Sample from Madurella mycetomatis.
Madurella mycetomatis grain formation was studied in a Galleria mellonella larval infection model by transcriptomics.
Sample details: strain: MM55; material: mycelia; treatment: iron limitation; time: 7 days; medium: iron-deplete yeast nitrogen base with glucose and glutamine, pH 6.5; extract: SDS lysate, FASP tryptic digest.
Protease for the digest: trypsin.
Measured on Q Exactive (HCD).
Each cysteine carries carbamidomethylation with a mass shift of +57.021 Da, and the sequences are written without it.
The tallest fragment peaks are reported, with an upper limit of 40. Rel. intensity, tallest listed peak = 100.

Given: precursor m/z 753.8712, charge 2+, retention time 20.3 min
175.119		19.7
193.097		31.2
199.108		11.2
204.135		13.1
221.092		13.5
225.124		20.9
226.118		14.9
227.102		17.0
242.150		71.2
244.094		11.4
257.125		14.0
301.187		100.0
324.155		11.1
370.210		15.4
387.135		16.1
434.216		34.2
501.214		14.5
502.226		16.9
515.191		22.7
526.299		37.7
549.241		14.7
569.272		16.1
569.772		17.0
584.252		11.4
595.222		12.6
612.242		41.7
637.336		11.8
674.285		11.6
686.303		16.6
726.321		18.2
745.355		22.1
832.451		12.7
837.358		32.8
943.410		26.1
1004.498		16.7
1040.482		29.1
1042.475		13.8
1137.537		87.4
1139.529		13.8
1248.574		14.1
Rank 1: IQQPPECQPQPGK
Confidence: near certain, 99%
Close rivals: none in contention
PTMs: only the fixed ones
Molecular formula: C64H103N19O21S
Calculated monoisotopic mass: 1505.7297 Da
Mass error: -1.2 ppm
Explained intensity: 64%
Backbone bonds with an ion: 6 of 12
Protein: Fe-S cluster assembly protein DRE2 (MMYC01_200321, A0A175WDT4)
Precursor neutral mass: 1505.728 Da
Cleavage: one end was not made by the enzyme
Stretches of unproven order: I1-Q2, P5-Q8, P9-Q10, G12-K13
Fragment assignments:
int PE-CO: 199.108
y2: 204.135
b2-NH3: 225.124
int QP: 226.118
int PE: 227.102
b2: 242.150
int QQ: 257.125
y3: 301.187
int PPE: 324.155
b3: 370.210
int PEC: 387.135
int PECQ: 515.191
y5: 526.299
y10^2: 569.272
y10^2 13C: 569.772
int PPECQ: 612.242
y6-NH3: 637.336
prec-NH3^2: 745.355
y9: 1040.482
y10: 1137.537
y11-NH3: 1248.574